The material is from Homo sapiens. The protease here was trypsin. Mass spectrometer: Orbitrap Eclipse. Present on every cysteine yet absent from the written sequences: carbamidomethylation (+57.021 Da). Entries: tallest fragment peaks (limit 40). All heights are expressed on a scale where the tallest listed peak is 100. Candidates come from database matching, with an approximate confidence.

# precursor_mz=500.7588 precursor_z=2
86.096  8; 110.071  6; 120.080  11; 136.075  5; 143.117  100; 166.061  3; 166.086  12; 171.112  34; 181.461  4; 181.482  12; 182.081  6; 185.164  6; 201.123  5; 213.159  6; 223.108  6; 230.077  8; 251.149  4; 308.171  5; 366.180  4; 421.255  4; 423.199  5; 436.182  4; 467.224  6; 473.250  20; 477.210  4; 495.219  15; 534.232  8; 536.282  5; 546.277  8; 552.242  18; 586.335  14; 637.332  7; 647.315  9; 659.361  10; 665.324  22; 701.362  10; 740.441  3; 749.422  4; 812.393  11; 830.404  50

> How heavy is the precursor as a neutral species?
From (m/z − 1.00728) × 2 we get 999.503 Da.

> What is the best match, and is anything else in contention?
AVEDIHGLF
How sure: confident, 98%
Alternative assignments: nothing close

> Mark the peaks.
143.117 = a2, 830.404 = y7, 171.112 = b2, 665.324 = b6, 473.250 = y4, 495.219 = internal-EDIH, 586.335 = y5, 166.086 = y1, 120.080 = Imm-F, 812.393 = y7-18, 701.362 = y6, 647.315 = b6-18, 86.096 = Imm-L/I, 637.332 = a6, 110.071 = Imm-H, 308.171 = internal-IHG, 423.199 = internal-DIHG, 251.149 = internal-IH, 421.255 = internal-IHGL

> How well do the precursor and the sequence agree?
The mass error is +0.5 ppm, as the calculated m/z is 500.7585.

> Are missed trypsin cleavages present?
None.